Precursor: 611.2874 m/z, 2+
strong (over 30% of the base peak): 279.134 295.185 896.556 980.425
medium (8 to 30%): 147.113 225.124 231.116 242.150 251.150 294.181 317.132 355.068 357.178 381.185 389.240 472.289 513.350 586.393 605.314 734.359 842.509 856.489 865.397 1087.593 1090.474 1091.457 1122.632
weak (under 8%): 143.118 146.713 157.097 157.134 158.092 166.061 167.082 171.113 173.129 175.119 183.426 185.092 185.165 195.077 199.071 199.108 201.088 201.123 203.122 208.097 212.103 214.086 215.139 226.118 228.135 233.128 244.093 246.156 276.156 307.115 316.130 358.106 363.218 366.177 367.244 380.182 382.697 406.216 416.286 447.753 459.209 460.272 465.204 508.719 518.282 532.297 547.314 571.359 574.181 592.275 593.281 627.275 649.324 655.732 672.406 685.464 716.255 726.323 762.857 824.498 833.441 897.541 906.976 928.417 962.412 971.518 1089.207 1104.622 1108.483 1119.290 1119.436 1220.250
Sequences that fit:
* IQDMESELEK: 0.99
Modified residues: none
Chemical formula: C50H84N12O21S
Theoretical neutral mass: 1220.5595 Da
Mass error: +0.6 ppm
Matched intensity: 37%
Cleavages seen: 9 of 9
Protein: Hyaluronan mediated motility receptor (Hmmr, Q00547)
Assigned peaks: y8+ 980.43, y9-H2O+ 1090.47, y9-NH3+ 1091.46, y5+ 605.31, b2+ 242.15, y7+ 865.40, y1+ 147.11, y6+ 734.36, b2-NH3+ 225.12, b3+ 357.18, y3+ 389.24, b8-H2O+ 928.42, y2+ 276.16, y9+ 1108.48, y4+ 518.28, y8-H2O+ 962.41, internal-ESEL 459.21

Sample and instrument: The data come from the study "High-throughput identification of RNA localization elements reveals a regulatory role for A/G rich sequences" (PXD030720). In terms of species, the sample is from Mus musculus. Sample conditions: material: RNA pull-down eluate from differentiated neuronal cell lysate; extract: desthiobiotinylated RNA affinity purification. Enzyme used for proteolysis: trypsin. The instrument in this experiment was Q Exactive HF. Fragment peaks have been charge-reduced to 1+ wherever their charge could be determined.